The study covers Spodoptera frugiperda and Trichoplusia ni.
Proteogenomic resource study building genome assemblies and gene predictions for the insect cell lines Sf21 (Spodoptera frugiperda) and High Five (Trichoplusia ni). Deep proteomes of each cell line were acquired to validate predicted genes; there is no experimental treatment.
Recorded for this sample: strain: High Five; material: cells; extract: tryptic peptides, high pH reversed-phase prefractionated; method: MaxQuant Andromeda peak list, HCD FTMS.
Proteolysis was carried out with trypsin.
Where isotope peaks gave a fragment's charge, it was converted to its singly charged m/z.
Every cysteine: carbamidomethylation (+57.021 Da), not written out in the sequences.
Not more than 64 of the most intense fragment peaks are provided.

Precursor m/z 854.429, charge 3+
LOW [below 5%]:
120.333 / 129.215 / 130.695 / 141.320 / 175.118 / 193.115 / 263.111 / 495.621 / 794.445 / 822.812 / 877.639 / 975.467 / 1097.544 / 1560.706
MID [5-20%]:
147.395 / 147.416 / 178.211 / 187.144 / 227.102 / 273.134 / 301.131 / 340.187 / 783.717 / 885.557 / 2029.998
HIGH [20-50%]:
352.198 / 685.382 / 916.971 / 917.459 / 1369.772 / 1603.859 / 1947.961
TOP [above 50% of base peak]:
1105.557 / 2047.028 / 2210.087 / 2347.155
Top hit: TIHYVDGGDFGNREDKINELLR (probable, 90%)
PTMs: none; Formula: C111H173N33O37; Backbone bonds with an ion: 8 of 21; Observed mass: 2560.265 Da
Ion assignments: 175.118 (y1) | 187.144 (a2) | 273.134 (int HY-28) | 301.131 (int HY) | 352.198 (b3) | 885.557 (y7) | 916.971 (y16^2+) | 1105.557 (y19^2+) | 1603.859 (y13) | 1947.961 (y17) | 2029.998 (y18-17) | 2047.028 (y18) | 2210.087 (y19) | 2347.155 (y20)